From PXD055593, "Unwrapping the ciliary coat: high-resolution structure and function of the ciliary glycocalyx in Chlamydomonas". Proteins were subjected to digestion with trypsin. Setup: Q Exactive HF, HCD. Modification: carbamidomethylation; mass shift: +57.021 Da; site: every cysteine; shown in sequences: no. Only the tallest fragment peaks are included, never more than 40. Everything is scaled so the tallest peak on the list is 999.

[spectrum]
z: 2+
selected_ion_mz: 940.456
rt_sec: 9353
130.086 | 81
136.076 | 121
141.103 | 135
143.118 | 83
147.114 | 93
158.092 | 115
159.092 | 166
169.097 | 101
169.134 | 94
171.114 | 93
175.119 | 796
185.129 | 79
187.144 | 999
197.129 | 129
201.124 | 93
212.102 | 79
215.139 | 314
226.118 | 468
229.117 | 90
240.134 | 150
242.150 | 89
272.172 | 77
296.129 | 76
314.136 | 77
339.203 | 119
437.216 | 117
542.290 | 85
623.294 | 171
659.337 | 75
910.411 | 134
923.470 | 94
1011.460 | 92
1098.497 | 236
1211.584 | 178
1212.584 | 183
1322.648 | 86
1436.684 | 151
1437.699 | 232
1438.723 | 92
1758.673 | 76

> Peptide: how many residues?
The peptide has 15 residues.

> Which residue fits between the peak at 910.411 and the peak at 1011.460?
The two peaks differ by 101.049; this matches threonine (T), residue mass 101.048.

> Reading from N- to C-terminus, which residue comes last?
Arginine [R].

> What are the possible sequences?
TLNDPQLSTTWWFDR
P(correct): 0.99

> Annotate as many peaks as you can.
158.09: y1-17
159.09: Imm-W
175.12: y1
187.14: a2
197.13: b2-18
201.12: internal-LS
215.14: b2
226.12: internal-PQ
242.15: internal-QL
339.20: internal-PQL
437.22: y3
623.29: y4
910.41: y6
1011.46: y7
1098.50: y8
1211.58: y9
1212.58: y9 isotope
1436.68: y11
1437.70: y11 isotope